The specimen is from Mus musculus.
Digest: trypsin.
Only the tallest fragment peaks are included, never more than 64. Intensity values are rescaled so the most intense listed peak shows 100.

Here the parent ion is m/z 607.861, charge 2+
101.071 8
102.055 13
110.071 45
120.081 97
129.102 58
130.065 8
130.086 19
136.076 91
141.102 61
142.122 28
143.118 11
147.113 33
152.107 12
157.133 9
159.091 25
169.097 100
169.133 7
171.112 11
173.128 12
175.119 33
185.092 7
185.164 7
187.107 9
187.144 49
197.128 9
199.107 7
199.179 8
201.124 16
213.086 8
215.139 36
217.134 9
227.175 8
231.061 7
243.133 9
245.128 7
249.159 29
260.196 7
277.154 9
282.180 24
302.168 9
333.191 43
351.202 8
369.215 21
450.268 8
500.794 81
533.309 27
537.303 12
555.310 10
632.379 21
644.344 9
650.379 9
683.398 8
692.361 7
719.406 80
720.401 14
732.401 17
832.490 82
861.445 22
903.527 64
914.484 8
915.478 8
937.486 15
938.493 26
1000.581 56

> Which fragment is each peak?
y_1 +K = 147.113 | y_2 +W = 333.191 | y_4 +SI = 533.309 | y_5 +V = 632.379 | y_6 +S = 719.406 | y_7 +I = 832.490 | y_8 +A = 903.527 | y_9 +P = 1000.581 | y_9++ = 500.794 | b_2 +LT = 215.139 | y_1-H2O = 129.102 | y_1-NH3 = 130.086 | y_6-H2O++ = 351.202 | b_2-H2O = 197.128 | a_2 = 187.144 | internal PAI = 282.180 | internal PAIS = 369.215 | internal PAISVS = 555.310 | immonium W = 159.091

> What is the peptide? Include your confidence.
LTPAISVSIWK (high, 99%)

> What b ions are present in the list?
b2.

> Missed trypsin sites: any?
None present.

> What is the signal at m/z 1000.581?
The ion observed at m/z 1000.581 is y_9. It represents the last 9 residues (PAISVSIWK), charge 1+.

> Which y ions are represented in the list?
y1, y2, y4, y5, y6, y7, y8 and y9.